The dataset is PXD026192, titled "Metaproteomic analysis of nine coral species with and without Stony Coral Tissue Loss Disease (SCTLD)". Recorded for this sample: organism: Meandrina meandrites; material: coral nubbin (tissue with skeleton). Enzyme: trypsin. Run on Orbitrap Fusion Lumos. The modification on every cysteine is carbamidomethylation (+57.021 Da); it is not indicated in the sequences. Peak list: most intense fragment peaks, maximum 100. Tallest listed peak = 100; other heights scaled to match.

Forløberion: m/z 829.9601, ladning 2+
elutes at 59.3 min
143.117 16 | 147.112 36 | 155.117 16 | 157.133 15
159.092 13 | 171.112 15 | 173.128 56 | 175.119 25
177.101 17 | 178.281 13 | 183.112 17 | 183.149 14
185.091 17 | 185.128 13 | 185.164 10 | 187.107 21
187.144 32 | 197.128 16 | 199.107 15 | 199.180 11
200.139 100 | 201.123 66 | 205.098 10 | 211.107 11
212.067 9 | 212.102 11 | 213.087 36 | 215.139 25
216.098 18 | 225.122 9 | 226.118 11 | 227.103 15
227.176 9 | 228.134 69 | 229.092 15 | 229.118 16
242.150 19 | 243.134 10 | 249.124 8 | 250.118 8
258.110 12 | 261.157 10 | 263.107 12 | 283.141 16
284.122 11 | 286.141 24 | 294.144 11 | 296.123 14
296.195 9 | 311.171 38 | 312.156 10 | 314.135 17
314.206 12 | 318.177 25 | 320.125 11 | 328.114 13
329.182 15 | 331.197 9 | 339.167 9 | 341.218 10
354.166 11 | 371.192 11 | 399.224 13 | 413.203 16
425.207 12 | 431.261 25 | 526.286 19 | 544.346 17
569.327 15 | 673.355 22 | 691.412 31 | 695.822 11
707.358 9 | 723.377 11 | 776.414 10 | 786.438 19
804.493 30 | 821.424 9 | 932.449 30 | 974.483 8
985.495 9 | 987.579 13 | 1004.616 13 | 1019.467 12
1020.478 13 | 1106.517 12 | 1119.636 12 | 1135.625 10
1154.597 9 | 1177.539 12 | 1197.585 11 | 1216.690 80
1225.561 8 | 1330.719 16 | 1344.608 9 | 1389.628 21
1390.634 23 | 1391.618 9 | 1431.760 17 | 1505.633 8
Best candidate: NLTNPN[Deamidated]TVIFLIGNK
ID confidence: 0.99
PTMs: deamidation on N6
Chemical formula: C75H123N19O23
Calculated mass: 1657.9039 Da
Backbone bonds with an ion: 12 of 14
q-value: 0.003
Fragment matches:
ion	m/z
y1	147.112
a2	200.139
b2-NH3	211.107
b2	228.134
y2	261.157
int(PN[Deamidated]T-H2O)	296.123
int(TVI-H2O)	296.195
b3-H2O	311.171
b3-NH3	312.156
int(PN[Deamidated]T)	314.135
int(TVI)	314.206
y3	318.177
b3	329.182
int(PN[Deamidated]TV)	413.203
b4-H2O	425.207
y4	431.261
int(PN[Deamidated]TVI)	526.286
y5	544.346
int(PN[Deamidated]TVIF)	673.355
y6	691.412
y7	804.493
y9-NH3	987.579
y9	1004.616
y10	1119.636
y11	1216.690
y12	1330.719